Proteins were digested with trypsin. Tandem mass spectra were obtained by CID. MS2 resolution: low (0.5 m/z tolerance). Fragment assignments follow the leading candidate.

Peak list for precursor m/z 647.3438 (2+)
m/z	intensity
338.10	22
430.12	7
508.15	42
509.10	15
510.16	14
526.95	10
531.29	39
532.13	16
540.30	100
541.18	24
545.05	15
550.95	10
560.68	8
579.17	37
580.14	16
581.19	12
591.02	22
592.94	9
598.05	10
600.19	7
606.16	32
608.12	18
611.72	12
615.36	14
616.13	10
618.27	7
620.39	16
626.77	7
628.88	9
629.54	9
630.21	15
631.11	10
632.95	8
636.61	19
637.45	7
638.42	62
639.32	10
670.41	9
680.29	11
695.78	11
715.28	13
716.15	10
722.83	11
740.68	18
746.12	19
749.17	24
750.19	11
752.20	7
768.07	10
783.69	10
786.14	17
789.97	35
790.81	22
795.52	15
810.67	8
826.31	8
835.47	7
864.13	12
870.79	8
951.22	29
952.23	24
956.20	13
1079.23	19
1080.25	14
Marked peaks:
  338.10 y2 +YR
  508.15 y4 +GL
  579.17 y5 +A
  749.17 y7 +GL
  864.13 y8 +D
  951.22 y9 +S
  1079.23 y10 +Q
  540.30 y10++
  430.12 b4
  545.05 b5 +D
  715.28 b7 +GL
  786.14 b8 +A
  956.20 b10 +GL
  531.29 y10-H2O++
  526.95 b5-H2O
  826.31 b9-NH3
  638.42 prec-H2O++
  509.10 y4 iso1
  580.14 y5 iso1
  750.19 y7 iso1
  1080.25 y10 iso1
Top hit: TLQSDGLAGLYR
Confidence: firm
Close rivals: none in contention
Modified residues: none; Calculated mass: 1292.6725 Da; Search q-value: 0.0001; Residues whose order the peaks leave open: T1-L2, G6-L7, G9-L10, Y11-R12